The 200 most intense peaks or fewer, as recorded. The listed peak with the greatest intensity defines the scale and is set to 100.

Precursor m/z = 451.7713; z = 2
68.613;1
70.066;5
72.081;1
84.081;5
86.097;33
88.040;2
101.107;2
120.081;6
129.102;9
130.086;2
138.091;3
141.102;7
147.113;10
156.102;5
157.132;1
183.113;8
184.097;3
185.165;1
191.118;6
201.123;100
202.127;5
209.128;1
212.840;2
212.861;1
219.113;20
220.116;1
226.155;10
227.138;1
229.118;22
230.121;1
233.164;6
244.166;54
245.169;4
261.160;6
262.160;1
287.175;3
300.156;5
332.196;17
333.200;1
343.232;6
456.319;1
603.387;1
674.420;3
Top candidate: DLAFIVPK (confidence 0.99)
PTMs: none; Molecular formula: C44H71N9O11; Precursor mass error: +0.8 ppm; Intensity explained: 91%; Bonds covered: 6 of 7; Protein match: Phenylalanine--tRNA ligase beta subunit (pheT, A0A1I7MU44)
Fragment ions: [(147.113, "y1+"), (244.166, "y2+"), (343.232, "y3+"), (456.319, "y4+"), (603.387, "y5+"), (674.420, "y6+"), (229.118, "b2+"), (300.156, "b3+"), (129.102, "y1-H2O+"), (130.086, "y1-NH3+"), (226.155, "y2-H2O+"), (227.138, "y2-NH3+"), (88.040, "a1+"), (201.123, "a2+"), (191.118, "int(AF-CO)"), (219.113, "int(AF)"), (233.164, "int(FI-CO)"), (261.160, "int(FI)"), (332.196, "int(LAF)"), (70.066, "Imm-P"), (72.081, "Imm-V"), (84.081, "Imm-K-NH3"), (86.097, "Imm-L/I"), (101.107, "Imm-K"), (120.081, "Imm-F"), (202.127, "a2+ isotope"), (220.116, "int(AF) isotope"), (230.121, "b2+ isotope"), (245.169, "y2+ isotope"), (333.200, "int(LAF) isotope")]

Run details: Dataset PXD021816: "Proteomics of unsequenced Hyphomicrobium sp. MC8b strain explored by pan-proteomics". Sample origin: Hyphomicrobium sp. MC8b. Sample conditions: strain: MC8b; material: cells; medium: mineral minimal medium; time: exponential phase; genome: PRJEB40967. Protease for the digest: trypsin. Tandem mass spectra were obtained on Q Exactive HF.